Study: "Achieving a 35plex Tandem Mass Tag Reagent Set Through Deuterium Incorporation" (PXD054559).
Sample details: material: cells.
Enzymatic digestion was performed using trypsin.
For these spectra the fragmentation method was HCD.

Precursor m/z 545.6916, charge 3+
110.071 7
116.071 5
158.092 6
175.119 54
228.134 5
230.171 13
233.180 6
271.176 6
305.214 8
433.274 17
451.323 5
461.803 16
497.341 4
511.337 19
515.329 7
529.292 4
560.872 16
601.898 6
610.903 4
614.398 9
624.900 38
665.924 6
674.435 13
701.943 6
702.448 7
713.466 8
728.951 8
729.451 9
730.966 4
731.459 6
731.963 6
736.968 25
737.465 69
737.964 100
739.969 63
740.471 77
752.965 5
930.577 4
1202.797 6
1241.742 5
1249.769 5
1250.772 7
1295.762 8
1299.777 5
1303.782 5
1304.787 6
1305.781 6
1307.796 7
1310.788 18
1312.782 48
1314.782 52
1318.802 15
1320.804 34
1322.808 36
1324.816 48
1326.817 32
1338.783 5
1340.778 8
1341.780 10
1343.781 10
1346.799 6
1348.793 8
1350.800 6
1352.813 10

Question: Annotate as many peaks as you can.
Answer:
- y1, 175.119
- y4, 515.329
- y5, 614.398
- y6, 713.466
- y8, 1202.797
- y8(2+), 601.898
- b1, 433.274
- b3(2+), 461.803
- b4(2+), 511.337
- b5(2+), 560.872
- b6(2+), 624.900
- b7(2+), 674.435
- y1-17, 158.092
- y2-17, 271.176
- b7-17(2+), 665.924
- cleaved tag, 305.214

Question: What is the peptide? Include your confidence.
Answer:
- [TMTpro]-QGK[TMTpro]VVQVIR (confidence 0.99)

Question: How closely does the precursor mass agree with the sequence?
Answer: Against the calculated m/z of 545.6902, the error is +2.5 ppm.